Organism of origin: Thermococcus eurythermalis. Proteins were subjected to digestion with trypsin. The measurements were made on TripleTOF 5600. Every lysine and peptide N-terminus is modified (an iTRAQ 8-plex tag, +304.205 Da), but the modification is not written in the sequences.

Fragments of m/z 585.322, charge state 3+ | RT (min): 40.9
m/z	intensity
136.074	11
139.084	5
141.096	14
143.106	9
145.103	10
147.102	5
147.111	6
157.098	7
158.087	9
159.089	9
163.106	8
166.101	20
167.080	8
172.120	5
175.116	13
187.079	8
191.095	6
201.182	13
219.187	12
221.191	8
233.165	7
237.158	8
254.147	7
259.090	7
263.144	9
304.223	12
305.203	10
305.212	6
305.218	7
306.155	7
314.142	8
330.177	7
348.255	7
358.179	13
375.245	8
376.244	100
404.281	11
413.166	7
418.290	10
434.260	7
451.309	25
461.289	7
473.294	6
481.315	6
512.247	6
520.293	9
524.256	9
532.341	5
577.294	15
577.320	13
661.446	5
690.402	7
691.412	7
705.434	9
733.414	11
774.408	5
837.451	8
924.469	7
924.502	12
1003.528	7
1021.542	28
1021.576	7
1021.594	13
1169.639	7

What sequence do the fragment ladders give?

The neutral mass calculated from the precursor m/z 585.322 and charge 3+ is 1752.944 Da.

y ions: C-terminus first, starting mass water plus a proton (19.018):
y1 175.116: +156.098 = R
y2 306.155: +131.039 = M
y4 520.293: +214.138 = possibly L/I + T (order not shown)
y5 577.320: +57.027 = G
y6 690.402: +113.082 = L/I
y7 837.451: +147.049 = F
y8 924.502: +87.051 = S
y9 1021.542: +97.040 = P
How far from the last y ion to MH+? 732.41 = unidentified residues

The b series is read from the N-terminus and starts from a proton (1.007):
b1 376.244: +375.237 = A with the terminal +304.21
b2 473.294: +97.050 = P
b4 733.414: +260.120 = possibly L/I + M(+15.99), or P + Y (order not shown)

What the steps support is AP[260.120]PSFLG[214.138]MR; they leave the rest open. Each L may be isoleucine.

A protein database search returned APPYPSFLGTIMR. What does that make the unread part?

Gap 260.120 -> PY (260.116)
Gap 214.138 -> TI (214.132)
The peptide's calculated mass is 1752.954 Da.

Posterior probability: 99%
Peak assignments: 136.074 Y immonium, 175.116 y1+, 305.212 whole tag, 306.155 y2+, 348.255 a1+, 376.244 b1+, 473.294 b2+, 520.293 y4+, 577.320 y5+, 690.402 y6+, 733.414 b4+, 837.451 y7+, 924.502 y8+, 1003.528 y9-H2O+, 1021.542 y9+